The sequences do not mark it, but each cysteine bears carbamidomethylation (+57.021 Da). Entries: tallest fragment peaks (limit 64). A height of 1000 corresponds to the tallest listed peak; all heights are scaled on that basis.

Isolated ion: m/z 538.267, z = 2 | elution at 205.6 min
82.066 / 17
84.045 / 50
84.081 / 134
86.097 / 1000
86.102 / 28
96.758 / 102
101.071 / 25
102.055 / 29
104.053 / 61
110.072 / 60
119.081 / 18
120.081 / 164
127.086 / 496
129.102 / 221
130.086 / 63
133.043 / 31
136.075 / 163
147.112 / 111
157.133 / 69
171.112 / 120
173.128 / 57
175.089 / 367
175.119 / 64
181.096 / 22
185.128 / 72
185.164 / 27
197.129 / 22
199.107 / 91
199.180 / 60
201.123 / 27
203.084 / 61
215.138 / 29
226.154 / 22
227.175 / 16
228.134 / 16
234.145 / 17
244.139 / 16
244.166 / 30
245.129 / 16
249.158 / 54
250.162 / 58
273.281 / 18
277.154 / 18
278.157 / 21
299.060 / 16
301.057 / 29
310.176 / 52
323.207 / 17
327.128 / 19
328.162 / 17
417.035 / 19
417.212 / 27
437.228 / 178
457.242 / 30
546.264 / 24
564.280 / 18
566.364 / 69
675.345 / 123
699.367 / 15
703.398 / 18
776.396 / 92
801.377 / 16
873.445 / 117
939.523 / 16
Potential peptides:
- AMPTFAFYK (99%)
Modifications: none
Calculated mass: 1074.5208 Da
Share of listed intensity explained: 39%
Bond coverage: 6 of 8
Protein match: Thioredoxin (TRIADDRAFT_64378, B3SC05)
Residues: 75-83
Observed mass: 1074.519 Da
Order taken from the database: A1-M2, F5-A6
Explained peaks: {"84.081": "imm K-17", "104.053": "imm M", "120.081": "imm F", "129.102": "y1-18", "130.086": "y1-17", "136.075": "imm Y", "147.112": "y1", "175.089": "a2", "203.084": "b2", "310.176": "y2", "417.212": "internal PTFA", "437.228": "y7^2", "457.242": "y3", "564.280": "internal PTFAF", "675.345": "y5", "776.396": "y6", "873.445": "y7"}

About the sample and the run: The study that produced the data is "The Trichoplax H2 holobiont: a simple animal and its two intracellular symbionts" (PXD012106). Species: Trichoplax sp. H2. The peptides result from digestion with trypsin. The fragmentation method was HCD, and the measurements were made on Q Exactive.